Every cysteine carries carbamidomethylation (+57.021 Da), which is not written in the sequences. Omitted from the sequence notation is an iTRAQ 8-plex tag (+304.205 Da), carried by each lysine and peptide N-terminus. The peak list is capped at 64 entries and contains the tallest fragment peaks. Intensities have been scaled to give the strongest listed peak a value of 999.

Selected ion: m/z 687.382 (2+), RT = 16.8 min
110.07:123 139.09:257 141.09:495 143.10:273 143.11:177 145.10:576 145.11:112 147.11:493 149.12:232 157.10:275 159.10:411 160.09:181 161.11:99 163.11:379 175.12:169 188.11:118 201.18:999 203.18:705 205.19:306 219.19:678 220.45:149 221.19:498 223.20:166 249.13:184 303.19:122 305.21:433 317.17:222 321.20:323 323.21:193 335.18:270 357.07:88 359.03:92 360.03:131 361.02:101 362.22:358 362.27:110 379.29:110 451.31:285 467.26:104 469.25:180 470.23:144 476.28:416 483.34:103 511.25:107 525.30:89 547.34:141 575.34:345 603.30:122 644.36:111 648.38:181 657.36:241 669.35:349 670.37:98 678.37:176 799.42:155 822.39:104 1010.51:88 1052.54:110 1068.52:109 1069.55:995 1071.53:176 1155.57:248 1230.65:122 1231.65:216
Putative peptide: GNVCSTK [fairly high]
PTMs: only the fixed ones
Monoisotopic mass: 1372.7594 Da
Matched intensity: 8%
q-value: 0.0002
From protein: Putative hemocytin (C7M84_019118, A0A3R7P7D5)
Observed mass: 1372.749 Da
Labelled peaks:
451.31 → y1
476.28 → b2
547.34 → a3
575.34 → b3
799.42 → y4

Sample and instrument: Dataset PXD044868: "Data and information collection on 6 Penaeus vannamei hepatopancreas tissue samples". organism=Penaeus vannamei. Sample details: material: hepatopancreas; treatment: white spot syndrome virus infection; time: 12 h post infection. Digestion was done with trypsin. Acquisition was done on Q Exactive HF.